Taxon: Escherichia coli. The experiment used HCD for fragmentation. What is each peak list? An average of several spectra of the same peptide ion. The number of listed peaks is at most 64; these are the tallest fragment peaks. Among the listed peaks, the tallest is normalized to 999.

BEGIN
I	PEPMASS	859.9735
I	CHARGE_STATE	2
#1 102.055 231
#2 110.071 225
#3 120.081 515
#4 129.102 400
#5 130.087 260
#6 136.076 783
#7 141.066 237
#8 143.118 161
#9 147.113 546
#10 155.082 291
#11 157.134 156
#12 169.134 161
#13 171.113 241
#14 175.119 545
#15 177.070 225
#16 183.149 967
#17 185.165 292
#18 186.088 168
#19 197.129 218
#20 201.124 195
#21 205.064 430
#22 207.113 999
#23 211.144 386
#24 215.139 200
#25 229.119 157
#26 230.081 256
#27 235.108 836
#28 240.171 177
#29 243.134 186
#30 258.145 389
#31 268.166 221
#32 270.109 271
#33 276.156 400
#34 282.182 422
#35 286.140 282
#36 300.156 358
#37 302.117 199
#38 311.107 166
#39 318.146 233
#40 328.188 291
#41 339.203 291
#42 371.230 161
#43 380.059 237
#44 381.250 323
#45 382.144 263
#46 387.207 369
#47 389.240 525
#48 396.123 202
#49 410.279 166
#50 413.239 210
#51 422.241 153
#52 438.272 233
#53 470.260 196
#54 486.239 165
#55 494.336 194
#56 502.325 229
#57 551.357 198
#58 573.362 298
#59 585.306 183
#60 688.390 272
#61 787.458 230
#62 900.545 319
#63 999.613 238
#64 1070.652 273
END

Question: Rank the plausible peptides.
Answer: AYM[+15.9949]GPIAVLVDAIIEK
Confidence: 0.99

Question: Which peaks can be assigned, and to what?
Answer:
102.055  Imm-E
129.102  y1-H2O
130.087  y1-NH3
136.076  Imm-Y
147.113  y1
207.113  a2
235.108  b2
258.145  y2-H2O
268.166  int. GPI
276.156  y2
282.182  int. PIA
286.140  int. VDA
300.156  int. DAI
302.117  int. M[+15.9949]GP
318.146  b3-CH4SO
328.188  int. LVD
339.203  int. GPIA
371.230  y3-H2O
381.250  int. PIAV
382.144  b3
389.240  y3
413.239  int. DAII
494.336  int. PIAVL
502.325  y4
573.362  y5
585.306  b6-CH4SO
688.390  y6
787.458  y7
900.545  y8
999.613  y9
1070.652  y10

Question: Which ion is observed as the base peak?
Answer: For m/z 207.113, the assignment is a2: the first 2 residues (AY), charge 1+, minus CO.

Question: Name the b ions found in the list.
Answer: b2 and b3.

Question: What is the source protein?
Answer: PTS system galactitol-specific EIIC component (gatC, P69831), residues 185 to 200.